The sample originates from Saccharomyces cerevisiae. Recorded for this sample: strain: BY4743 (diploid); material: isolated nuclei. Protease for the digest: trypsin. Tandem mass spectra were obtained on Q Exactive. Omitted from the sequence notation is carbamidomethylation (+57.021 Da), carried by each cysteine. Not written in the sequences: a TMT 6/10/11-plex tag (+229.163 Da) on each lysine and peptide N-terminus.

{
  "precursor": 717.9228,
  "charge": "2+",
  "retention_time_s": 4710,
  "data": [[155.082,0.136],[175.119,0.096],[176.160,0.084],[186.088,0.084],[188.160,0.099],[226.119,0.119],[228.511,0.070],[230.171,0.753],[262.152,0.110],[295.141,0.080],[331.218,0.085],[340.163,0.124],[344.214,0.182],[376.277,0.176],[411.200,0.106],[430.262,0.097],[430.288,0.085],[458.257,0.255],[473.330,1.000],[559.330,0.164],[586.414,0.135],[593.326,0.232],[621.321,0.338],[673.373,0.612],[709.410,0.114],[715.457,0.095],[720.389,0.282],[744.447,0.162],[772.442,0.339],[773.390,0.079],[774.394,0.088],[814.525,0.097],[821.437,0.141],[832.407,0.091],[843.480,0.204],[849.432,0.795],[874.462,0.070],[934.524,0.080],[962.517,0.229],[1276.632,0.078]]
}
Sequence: NNYVEIPK (prob. 99%)
Mass error: +1.8 ppm
Explained intensity: 62%
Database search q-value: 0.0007
Protein's organism: Saccharomyces cerevisiae
Interpreted peaks:
473.330 → y2+
849.432 → b5+
230.171 → tag ion
621.321 → b3+
720.389 → b4+
458.257 → b2+
593.326 → a3+
962.517 → b6+
344.214 → b1+
376.277 → y1+
821.437 → a5+
586.414 → y3+
709.410 → precursor-NH3++
430.262 → a2+
814.525 → y5+
715.457 → y4+
832.407 → b5-NH3+
934.524 → a6+